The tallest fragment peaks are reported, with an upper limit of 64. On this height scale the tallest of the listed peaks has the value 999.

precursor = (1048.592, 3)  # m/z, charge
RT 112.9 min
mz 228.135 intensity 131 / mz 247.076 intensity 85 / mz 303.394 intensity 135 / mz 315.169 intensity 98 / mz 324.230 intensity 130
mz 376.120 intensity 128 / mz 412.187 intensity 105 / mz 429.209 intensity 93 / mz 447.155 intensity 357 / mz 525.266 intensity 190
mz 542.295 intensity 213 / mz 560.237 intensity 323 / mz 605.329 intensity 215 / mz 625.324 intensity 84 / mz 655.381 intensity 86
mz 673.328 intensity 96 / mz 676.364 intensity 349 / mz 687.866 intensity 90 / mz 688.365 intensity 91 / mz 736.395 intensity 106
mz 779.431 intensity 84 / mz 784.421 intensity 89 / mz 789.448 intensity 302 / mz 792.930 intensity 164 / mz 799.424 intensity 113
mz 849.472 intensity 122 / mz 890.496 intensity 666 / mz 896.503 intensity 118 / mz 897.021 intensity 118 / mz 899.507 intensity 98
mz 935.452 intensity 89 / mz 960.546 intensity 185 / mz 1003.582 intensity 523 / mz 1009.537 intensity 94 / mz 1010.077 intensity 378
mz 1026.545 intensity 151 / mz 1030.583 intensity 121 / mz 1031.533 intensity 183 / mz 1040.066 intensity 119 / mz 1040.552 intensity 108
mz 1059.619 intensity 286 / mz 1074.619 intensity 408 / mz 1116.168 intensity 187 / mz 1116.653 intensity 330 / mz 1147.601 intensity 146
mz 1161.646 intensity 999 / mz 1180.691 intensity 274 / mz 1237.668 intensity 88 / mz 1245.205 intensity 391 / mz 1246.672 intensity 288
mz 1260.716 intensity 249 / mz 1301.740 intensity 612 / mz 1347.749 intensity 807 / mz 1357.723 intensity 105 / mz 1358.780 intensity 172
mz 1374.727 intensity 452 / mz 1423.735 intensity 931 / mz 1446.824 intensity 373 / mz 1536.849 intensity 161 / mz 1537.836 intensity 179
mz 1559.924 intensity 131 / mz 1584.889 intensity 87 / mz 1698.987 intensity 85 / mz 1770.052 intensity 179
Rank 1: none found

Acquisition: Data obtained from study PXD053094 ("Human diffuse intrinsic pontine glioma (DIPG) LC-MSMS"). This one is from Homo sapiens. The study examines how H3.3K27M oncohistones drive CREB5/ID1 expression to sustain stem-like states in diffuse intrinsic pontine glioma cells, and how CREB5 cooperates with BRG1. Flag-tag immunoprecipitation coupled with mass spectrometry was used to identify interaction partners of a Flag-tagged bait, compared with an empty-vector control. Experimental condition: material: anti-Flag immunoprecipitate from whole-cell lysate; extract: Flag affinity pull-down, SDS-PAGE gel bands. Proteolysis: trypsin. The instrument in this experiment was Q Exactive HF; ions were fragmented by HCD.